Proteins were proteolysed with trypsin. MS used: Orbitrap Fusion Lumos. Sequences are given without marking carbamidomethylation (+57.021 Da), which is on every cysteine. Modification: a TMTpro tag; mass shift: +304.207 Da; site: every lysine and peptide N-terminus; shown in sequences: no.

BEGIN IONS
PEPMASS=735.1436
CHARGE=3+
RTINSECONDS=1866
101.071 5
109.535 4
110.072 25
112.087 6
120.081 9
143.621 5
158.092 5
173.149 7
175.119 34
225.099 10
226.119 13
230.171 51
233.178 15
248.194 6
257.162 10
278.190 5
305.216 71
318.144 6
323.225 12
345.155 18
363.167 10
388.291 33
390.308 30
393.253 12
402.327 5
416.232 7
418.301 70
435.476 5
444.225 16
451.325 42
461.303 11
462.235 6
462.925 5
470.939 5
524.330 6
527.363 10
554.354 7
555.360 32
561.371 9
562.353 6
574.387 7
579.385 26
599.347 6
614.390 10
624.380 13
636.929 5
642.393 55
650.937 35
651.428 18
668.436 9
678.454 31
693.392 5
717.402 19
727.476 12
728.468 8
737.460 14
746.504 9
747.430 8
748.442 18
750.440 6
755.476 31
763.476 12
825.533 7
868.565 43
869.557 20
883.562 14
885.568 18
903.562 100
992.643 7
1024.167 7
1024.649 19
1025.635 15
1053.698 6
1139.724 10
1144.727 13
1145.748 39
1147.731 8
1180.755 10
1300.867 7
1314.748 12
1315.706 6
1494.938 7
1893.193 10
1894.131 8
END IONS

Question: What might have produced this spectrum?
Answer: LHSILKPQVQK (prob. 99%)

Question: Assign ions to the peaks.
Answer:
451.325 y1
579.385 y2
678.454 y3
903.562 y5
668.436 y6²⁺
418.301 b1
555.360 b2
642.393 b3
755.476 b4
868.565 b5
1300.867 b6
650.937 b6²⁺
561.371 y2-H2O
562.353 y2-NH3
624.380 b3-H2O
737.460 b4-H2O
390.308 a1
527.363 a2
614.390 a3
225.099 int. HS
226.119 int. PQ
101.071 immonium Q
110.072 immonium H
305.216 intact tag

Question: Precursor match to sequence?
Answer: Computed m/z 735.1417, giving +2.5 ppm error.

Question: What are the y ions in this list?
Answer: y1, y2, y3, y5 and y6.